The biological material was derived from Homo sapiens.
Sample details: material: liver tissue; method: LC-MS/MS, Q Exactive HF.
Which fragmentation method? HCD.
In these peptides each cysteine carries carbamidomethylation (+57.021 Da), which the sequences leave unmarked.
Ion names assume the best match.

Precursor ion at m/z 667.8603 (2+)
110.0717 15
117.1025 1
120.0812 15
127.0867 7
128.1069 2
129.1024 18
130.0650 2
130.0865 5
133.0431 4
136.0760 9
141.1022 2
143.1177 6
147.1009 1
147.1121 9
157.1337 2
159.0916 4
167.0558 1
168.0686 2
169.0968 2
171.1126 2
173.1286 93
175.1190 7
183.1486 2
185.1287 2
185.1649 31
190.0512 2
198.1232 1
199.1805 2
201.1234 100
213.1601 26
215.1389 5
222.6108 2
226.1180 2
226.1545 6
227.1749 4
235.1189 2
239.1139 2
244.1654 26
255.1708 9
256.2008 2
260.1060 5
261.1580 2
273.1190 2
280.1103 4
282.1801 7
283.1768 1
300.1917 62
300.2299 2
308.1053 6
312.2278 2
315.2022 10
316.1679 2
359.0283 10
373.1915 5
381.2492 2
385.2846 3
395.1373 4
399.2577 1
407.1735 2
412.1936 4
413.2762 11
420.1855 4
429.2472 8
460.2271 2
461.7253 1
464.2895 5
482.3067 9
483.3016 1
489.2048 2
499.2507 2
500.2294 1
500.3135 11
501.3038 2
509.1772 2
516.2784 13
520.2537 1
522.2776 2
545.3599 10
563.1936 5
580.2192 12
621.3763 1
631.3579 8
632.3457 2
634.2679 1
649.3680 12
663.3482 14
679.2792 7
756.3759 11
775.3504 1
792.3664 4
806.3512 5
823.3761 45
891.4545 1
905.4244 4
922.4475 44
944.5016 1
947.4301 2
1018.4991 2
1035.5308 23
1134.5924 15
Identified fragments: {"y1": 147.1121, "y2": 244.1654, "y3": 315.2022, "y4": 429.2472, "y5": 516.2784, "y6": 663.3482, "y7": 823.3761, "y7++": 412.1936, "y8": 922.4475, "y8++": 461.7253, "y9": 1035.5308, "y10": 1134.5924, "b2": 201.1234, "b3": 300.1917, "b4": 413.2762, "y1-H2O": 129.1024, "y1-NH3": 130.0865, "y2-H2O": 226.1545, "y5-NH3": 499.2507, "y7-NH3": 806.3512, "y8-NH3": 905.4244, "y9-NH3": 1018.4991, "b3-H2O": 282.1801, "a2": 173.1286, "int AP-CO": 141.1022, "int AP": 169.0968, "int IV-CO": 185.1649, "int IV": 213.1601, "int VC": 260.1060, "int SNA": 273.1190, "int CF-CO": 280.1103, "int CF": 308.1053, "int VLV": 312.2278, "int LVC": 373.1915, "int CFS": 395.1373, "int VCF": 407.1735, "int FSNA": 420.1855, "F immonium": 120.0812, "C(cam) immonium": 133.0431}
Putative peptide: SIVLVCFSNAPK (prob. 99%)
Calculated monoisotopic mass: 1333.7064 Da | Backbone bonds with an ion: 10 of 11 | From protein: Protein phosphatase 1B (PPM1B, O75688) | Protein positions: 289-300 | Observed mass: 1333.706 Da